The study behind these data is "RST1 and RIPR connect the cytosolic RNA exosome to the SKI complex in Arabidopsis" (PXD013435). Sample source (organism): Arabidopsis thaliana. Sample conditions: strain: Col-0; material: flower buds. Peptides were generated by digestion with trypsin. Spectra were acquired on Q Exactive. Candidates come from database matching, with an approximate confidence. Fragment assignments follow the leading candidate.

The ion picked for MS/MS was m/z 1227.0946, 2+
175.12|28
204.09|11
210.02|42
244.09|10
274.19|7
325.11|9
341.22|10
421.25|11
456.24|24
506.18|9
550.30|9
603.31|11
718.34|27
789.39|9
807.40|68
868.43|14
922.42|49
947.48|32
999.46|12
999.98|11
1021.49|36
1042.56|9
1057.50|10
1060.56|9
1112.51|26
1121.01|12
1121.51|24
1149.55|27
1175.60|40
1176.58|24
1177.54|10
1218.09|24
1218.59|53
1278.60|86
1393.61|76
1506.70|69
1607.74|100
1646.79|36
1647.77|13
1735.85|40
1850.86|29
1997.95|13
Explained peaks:
* 175.12 = y1 +R
* 274.19 = y2 +V
* 421.25 = y3 +F
* 550.30 = y4 +E
* 807.40 = y6 +QE
* 922.42 = y7 +D
* 1021.49 = y8 +V
* 1149.55 = y9 +Q
* 1278.60 = y10 +E
* 1393.61 = y11 +D
* 1506.70 = y12 +L
* 1607.74 = y13 +T
* 1735.85 = y14 +K
* 868.43 = y14++
* 1850.86 = y15 +D
* 1997.95 = y16 +F
* 999.46 = y16++
* 1121.01 = y18++ +QD
* 341.22 = b3 +VLQ
* 456.24 = b4 +D
* 603.31 = b5 +F
* 718.34 = b6 +D
* 947.48 = b8 +KT
* 1060.56 = b9 +L
* 1175.60 = b10 +D
* 1646.79 = b14
* 789.39 = y6-H2O
* 1112.51 = y18-NH3++
* 1042.56 = b9-H2O
* 1218.09 = prec-H2O++
* 1218.59 = prec-NH3++
* 244.09 = QD internal
* 506.18 = QDFD internal
* 1121.51 = y18++ iso1
Peptide matches: {"VLQDFDKTLDEQVDQEEFVR": "very high"}
Modified residues: none; Formula: C107H165N27O39; Monoisotopic mass: 2452.1758 Da; Intensity explained: 89%; Backbone bonds with an ion: 17 of 19; Measured neutral mass: 2452.175 Da; Order taken from the database: V1-L2, Q15-E16